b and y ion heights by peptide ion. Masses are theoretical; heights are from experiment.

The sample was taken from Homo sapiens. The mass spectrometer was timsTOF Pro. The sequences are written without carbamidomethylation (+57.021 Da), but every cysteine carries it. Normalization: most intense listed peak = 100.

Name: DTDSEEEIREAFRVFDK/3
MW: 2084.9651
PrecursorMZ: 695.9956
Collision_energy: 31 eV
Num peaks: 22
217.082 59 b(2)
332.109 41 b(3)
419.141 69 b(4)
441.745 35 y(7)++
508.277 29 y(4)
548.183 49 b(5)
584.317 15 y(9)++
640.859 60 y(10)++
677.226 30 b(6)
705.380 26 y(11)++
769.902 100 y(12)++
789.855 56 b(13)++
834.423 70 y(13)++
877.939 82 y(14)++
882.483 43 y(7)
919.353 30 b(8)
935.453 27 y(15)++
970.437 40 b(16)++
985.976 32 y(16)++
1167.627 38 y(9)
1204.496 48 b(10)
1280.711 6 y(10)

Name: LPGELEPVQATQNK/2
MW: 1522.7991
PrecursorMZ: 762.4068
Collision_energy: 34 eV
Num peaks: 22
261.156 38 y(2)
389.214 55 y(3)
397.208 88 b(4)
490.262 100 y(4)
510.292 26 b(5)
561.299 59 y(5)
639.335 37 b(6)
689.358 50 y(6)
736.388 61 b(7)
788.426 8 y(7)
835.456 23 b(8)
885.479 82 y(8)
963.515 10 b(9)
1014.521 4 y(9)
1034.552 13 b(10)
1127.605 70 y(10)
1135.599 26 b(11)
1256.648 18 y(11)
1263.658 4 b(12)
1313.670 31 y(12)
1377.701 20 b(13)
1410.722 26 y(13)

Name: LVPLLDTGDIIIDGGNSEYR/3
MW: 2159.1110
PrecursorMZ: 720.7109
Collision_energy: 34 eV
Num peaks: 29
213.160 22 b(2)
310.213 9 b(3)
338.182 10 y(2)
391.675 27 y(7)++
423.297 23 b(4)
449.188 19 y(8)++
467.225 29 y(3)
505.731 63 y(9)++
536.381 31 b(5)
554.257 15 y(4)
562.273 19 y(10)++
651.408 18 b(6)
668.300 34 y(5)
725.321 40 y(6)
752.455 15 b(7)
782.343 99 y(7)
809.477 13 b(8)
812.876 4 y(15)++
869.418 5 y(16)++
897.370 100 y(8)
924.504 32 b(9)
974.487 29 y(18)++
1010.454 26 y(9)
1037.588 19 b(10)
1123.538 15 y(10)
1150.672 9 b(11)
1236.622 29 y(11)
1263.756 10 b(12)
1624.745 6 y(15)

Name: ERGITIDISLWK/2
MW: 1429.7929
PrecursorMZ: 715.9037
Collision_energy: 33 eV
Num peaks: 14
333.192 100 y(2)
446.276 42 y(3)
456.257 56 b(4)
533.308 85 y(4)
557.304 27 b(5)
646.392 35 y(5)
670.388 62 b(6)
761.419 46 y(6)
785.415 73 b(7)
898.499 46 b(8)
985.531 31 b(9)
1098.615 37 b(10)
1145.656 28 y(10)
1284.695 41 b(11)

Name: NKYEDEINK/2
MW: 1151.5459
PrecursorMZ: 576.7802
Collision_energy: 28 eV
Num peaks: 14
243.145 64 b(2)
261.156 48 y(2)
374.240 66 y(3)
406.208 87 b(3)
503.282 26 y(4)
535.251 98 b(4)
618.309 59 y(5)
650.278 51 b(5)
747.352 89 y(6)
779.321 83 b(6)
892.405 33 b(7)
910.415 100 y(7)
1006.448 23 b(8)
1038.510 23 y(8)

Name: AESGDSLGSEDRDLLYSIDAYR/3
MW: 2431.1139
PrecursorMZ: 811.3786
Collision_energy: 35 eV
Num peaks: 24
201.087 27 b(2)
409.219 36 y(3)
460.167 34 b(5)
524.246 29 y(4)
547.199 100 b(6)
637.330 22 y(5)
660.271 30 b(13)++
660.284 23 b(7)
692.865 17 y(11)++
716.813 27 b(14)++
717.305 40 b(8)
724.362 22 y(6)
773.355 27 b(15)++
854.887 24 b(16)++
858.415 37 y(14)++
886.926 43 y(15)++
887.426 22 y(7)
943.468 27 y(16)++
986.984 25 y(17)++
1000.510 27 y(8)
1044.498 42 y(18)++
1073.008 51 y(19)++
1116.524 42 y(20)++
1181.046 26 y(21)++